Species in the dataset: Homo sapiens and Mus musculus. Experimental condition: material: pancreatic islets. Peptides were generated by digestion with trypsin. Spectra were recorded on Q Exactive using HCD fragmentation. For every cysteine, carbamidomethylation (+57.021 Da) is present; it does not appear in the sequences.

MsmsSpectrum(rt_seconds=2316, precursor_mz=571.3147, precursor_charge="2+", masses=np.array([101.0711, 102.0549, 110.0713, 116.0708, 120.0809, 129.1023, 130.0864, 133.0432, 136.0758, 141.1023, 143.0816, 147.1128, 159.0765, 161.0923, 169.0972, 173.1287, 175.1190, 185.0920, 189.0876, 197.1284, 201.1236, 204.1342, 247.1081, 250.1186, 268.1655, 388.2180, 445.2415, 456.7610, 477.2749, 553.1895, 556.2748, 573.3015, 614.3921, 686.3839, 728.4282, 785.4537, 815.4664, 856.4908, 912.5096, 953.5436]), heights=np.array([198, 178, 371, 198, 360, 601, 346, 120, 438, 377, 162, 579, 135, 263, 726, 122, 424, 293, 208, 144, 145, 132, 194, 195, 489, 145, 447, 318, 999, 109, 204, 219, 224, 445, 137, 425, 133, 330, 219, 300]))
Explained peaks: 147.1128 [y_1 +K], 204.1342 [y_2 +G], 388.2180 [y_4 +PS], 445.2415 [y_5 +G], 573.3015 [y_6 +Q], 686.3839 [y_7 +I], 785.4537 [y_8 +V], 856.4908 [y_9 +A], 953.5436 [y_10 +P], 477.2749 [y_10++], 189.0876 [b_2 +ST], 129.1023 [y_1-H2O], 130.0864 [y_1-NH3], 556.2748 [y_6-NH3], 161.0923 [a_2], 141.1023 [internal PA-CO], 169.0972 [internal PA], 185.0920 [internal PS], 268.1655 [internal PAV], 101.0711 [immonium Q]
Shortlist:
1) STPAVIQGPSGK: secure, 99%
Molecular formula: C49H84N14O17
Explained intensity: 64%
Backbone bonds with an ion: 9 of 11
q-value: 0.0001
Source protein: Protein GPR108 (GPR108, Q9NPR9)
Protein's organism: Homo sapiens
Residues whose order the peaks leave open: S1-T2, P9-S10